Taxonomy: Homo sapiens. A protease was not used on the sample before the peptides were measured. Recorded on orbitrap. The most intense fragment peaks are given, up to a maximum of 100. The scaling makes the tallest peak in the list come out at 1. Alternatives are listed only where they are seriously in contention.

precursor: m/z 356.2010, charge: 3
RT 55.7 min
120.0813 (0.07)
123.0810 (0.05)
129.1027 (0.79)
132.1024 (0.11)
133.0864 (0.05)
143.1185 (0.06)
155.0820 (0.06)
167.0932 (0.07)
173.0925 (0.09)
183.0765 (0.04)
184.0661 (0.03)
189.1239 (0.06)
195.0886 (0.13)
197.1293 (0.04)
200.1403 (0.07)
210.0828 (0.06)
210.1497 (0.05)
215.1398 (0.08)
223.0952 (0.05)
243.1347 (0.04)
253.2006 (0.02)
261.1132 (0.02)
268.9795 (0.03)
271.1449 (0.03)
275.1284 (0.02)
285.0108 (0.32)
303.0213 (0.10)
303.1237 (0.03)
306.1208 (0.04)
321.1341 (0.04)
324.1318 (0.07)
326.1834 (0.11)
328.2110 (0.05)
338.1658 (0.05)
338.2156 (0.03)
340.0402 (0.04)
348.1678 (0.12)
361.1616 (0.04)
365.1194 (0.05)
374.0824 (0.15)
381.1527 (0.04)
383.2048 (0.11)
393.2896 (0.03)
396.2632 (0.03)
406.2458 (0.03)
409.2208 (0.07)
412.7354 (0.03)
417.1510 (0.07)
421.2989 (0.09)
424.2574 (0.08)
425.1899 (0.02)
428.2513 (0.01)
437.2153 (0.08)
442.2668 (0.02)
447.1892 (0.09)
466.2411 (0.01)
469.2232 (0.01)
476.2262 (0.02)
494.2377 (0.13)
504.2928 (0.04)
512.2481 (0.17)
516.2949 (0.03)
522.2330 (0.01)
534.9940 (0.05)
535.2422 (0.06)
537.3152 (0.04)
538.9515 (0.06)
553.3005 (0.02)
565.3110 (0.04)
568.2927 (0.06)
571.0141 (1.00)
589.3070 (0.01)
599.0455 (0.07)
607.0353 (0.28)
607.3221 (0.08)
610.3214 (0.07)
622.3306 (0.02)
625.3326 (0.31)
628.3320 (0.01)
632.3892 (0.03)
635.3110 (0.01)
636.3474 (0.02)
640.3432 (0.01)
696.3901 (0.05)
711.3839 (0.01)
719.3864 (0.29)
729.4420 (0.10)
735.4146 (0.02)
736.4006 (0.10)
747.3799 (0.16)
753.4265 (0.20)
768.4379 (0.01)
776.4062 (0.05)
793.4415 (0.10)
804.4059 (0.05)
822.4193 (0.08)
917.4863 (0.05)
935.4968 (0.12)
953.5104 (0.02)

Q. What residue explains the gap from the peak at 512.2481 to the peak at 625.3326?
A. The gap is 113.0845, which matches leucine or isoleucine (L/I), residue mass 113.0841.

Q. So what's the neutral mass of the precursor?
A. 1065.581 Da = 3 × (m/z − 1.00728).

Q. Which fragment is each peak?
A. 132.1024 -> y1, 189.1239 -> y2, 326.1834 -> y3, 383.2048 -> y4, 512.2481 -> y5, 625.3326 -> y6, 753.4265 -> y7, 412.7354 -> y8^2, 953.5104 -> y9, 243.1347 -> b2, 442.2668 -> b4, 935.4968 -> b9, 494.2377 -> y5-H2O, 607.3221 -> y6-H2O, 735.4146 -> y7-H2O, 736.4006 -> y7-NH3, 424.2574 -> b4-H2O, 917.4863 -> b9-H2O, 215.1398 -> a2, 306.1208 -> internal EGH-H2O, 324.1318 -> internal EGH, 381.1527 -> internal EGHG, 428.2513 -> internal KLEG, 437.2153 -> internal LEGH

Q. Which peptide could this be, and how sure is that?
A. IEAKLEGHGL (99%)